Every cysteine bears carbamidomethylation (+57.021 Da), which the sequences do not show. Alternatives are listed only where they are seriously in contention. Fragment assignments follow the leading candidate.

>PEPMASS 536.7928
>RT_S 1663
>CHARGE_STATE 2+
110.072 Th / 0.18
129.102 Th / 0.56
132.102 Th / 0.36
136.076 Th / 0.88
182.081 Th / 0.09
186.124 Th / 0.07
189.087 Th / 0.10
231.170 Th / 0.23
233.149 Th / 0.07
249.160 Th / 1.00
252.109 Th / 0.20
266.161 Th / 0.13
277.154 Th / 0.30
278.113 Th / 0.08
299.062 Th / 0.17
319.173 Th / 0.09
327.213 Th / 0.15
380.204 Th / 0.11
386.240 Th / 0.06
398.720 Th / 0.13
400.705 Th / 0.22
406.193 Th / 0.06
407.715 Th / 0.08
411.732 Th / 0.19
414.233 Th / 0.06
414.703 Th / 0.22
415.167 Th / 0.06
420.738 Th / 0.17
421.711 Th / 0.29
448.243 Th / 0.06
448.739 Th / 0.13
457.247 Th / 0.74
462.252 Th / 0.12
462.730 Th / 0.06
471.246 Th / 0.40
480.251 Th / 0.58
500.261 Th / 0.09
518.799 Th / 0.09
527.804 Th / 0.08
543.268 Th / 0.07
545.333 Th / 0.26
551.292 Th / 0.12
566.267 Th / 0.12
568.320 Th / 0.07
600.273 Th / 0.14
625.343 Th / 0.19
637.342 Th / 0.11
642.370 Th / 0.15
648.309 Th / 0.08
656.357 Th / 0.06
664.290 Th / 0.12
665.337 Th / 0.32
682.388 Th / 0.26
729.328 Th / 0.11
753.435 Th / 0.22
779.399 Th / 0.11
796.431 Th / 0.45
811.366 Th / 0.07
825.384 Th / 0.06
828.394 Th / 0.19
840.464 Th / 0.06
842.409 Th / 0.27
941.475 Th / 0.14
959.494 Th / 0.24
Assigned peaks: 249.16 is a2, 136.08 is imm. Y, 480.25 is y8++, 796.43 is y7, 471.25 is b8++, 132.10 is y1, 277.15 is b2, 421.71 is b7++, 842.41 is b7, 682.39 is y6, 545.33 is y5, 959.49 is y8, 231.17 is y2, 252.11 is NH internal, 110.07 is imm. H, 941.48 is b8, 266.16 is HK internal, 398.72 is y7++, 779.40 is y7-NH3, 380.20 is NHK internal, 278.11 is YN internal, 543.27 is YNHK internal, 186.12 is KG internal, 414.23 is KGEV internal, 462.73 is b8-NH3++, 656.36 is b5, 825.38 is b7-NH3
Match: IYNHKGEVL
Estimated confidence: secure, 99%
Modified residues: none
Formula: C49H77N13O14
Backbone bonds with an ion: 7 of 8
Taxon: Homo sapiens
Residues the ladder does not order: G6-E7
Looks chimeric with: RGLPGSGKSTL, charge 2, m/z 536.81; its peaks: 233.15 is y2, 327.21 is b3, 568.32 is b6, 625.34 is b7, 753.44 is b8, 840.46 is b9

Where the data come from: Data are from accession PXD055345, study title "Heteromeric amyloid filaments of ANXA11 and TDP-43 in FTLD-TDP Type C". Origin (species): Homo sapiens. Sample conditions: material: prefrontal cortex, sarkosyl-insoluble filament extract; clinical group: FTLD-TDP type C; extract: sarkosyl-insoluble, chymotrypsin digest; fraction: 3. Enzyme used for proteolysis: chymotrypsin. MS/MS on Q Exactive Plus, fragmentation by HCD.